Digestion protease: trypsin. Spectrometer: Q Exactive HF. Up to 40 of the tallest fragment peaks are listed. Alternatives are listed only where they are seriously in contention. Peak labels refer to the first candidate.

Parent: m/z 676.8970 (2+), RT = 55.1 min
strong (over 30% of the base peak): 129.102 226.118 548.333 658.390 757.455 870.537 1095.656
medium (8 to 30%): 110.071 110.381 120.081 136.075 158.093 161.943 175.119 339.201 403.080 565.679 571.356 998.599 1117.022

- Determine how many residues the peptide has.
  Length: 13 residues.

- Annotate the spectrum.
  175.12 → y1 +R
571.36 → y5
658.39 → y6 +S
757.46 → y7 +V
870.54 → y8 +L
998.60 → y9 +Q
1095.66 → y10 +P
548.33 → y10(2+)
158.09 → y1-NH3
226.12 → PQ internal
339.20 → LPQ internal

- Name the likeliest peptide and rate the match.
  GSLPQLVSPIVSR [near certain, 99%]